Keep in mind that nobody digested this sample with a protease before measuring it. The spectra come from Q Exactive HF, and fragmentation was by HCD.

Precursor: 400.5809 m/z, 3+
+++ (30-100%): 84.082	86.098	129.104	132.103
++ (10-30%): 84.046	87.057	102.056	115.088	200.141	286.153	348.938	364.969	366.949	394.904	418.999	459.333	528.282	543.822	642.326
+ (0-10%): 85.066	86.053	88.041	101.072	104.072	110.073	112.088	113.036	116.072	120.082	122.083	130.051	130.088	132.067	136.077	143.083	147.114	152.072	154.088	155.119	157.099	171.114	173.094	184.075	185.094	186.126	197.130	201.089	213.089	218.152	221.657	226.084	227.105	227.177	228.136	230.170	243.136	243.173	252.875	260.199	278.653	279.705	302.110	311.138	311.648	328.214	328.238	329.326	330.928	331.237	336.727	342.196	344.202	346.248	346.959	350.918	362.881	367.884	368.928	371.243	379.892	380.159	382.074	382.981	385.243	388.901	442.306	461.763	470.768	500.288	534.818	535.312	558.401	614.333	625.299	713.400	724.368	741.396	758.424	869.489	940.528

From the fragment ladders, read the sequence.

The neutral mass calculated from the precursor m/z 400.5809 and charge 3+ is 1198.721 Da.

With water plus a proton (19.018) as the starting point, the y ladder from the C-terminus reads:
y1 132.103: +113.085 = L/I
y2 260.199: +128.096 = K
y3 331.237: +71.038 = A
y4 459.333: +128.096 = K
y5 558.401: +99.068 = V
Delta mass, final y ion to intact peptide (MH+): 641.33 = a stretch of undetermined residues

b ions in order from the N-terminus, measured from a proton (1.007):
b2 286.153: +285.146 = a gap consistent with E + R, or V + W
b4 528.282: +242.129 = a gap consistent with E + L/I, or K + N
b5 642.326: +114.044 = N
b6 741.396: +99.070 = V
b7 869.489: +128.093 = K
b8 940.528: +71.039 = A
From the end of the b ladder to the whole peptide (MH+, less water): 241.19 = a gap consistent with K + L/I

What the steps support is (285.146 Da)(242.129 Da)NVKAKL; they leave the rest open. Any L could be I.

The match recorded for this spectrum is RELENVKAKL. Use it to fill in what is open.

- RE: calculated 285.144, observed 285.146
- LE: calculated 242.127, observed 242.129
Calculated mass 1198.703 Da; observed 1198.721 Da.

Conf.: secure
Ion assignments:
84.046: imm. E-18
84.082: imm. K-17
86.098: imm. L/I
87.057: imm. N
102.056: imm. E
112.088: imm. R-17
132.103: y1
221.657: y4-17(2+)
230.170: y4(2+)
243.173: y2-17
260.199: y2
279.705: y5(2+)
286.153: b2
328.214: y6-17(2+)
328.238: int. KAK
331.237: y3
336.727: y6(2+)
371.243: a3
394.904: parent-17(3+)
442.306: y4-17
459.333: y4
461.763: b8-18(2+)
470.768: b8(2+)
500.288: a4
528.282: b4
534.818: b9(2+)
535.312: b9(2+) M+1
558.401: y5
614.333: a5
625.299: b5-17
642.326: b5
713.400: a6
724.368: b6-17
741.396: b6
869.489: b7
940.528: b8